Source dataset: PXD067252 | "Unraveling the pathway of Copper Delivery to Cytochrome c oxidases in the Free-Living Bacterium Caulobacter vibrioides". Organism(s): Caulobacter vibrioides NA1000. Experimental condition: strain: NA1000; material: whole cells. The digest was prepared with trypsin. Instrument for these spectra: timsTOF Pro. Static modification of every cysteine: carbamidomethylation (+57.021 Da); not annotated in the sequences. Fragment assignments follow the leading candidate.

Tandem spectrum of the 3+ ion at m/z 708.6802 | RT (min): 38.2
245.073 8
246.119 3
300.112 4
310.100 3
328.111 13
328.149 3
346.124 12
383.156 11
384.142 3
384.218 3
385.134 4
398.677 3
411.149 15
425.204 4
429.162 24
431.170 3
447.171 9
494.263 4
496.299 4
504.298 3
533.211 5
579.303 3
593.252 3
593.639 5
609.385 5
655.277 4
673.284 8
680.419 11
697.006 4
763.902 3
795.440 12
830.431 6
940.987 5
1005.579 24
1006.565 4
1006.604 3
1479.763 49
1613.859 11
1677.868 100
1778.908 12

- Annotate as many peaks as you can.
  b2 (245.073), b3-H2O (328.111), internal-TPE (328.149), b3 (346.124), internal-PTPE (425.204), b4-H2O (429.162), b4 (447.171), y4 (496.299), y16 3+ (593.639), y5 (609.385), internal-PTPETM(+15.99) (673.284), y6 (680.419), y7 (795.440), y15-H2O 2+ (830.431), y9 (1005.579), y13 (1479.763), y15-CH4SO (1613.859), y15 (1677.868), y16 (1778.908)

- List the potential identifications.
  1. EDTTPTPETM(+15.99)PLDALIAHR (0.99)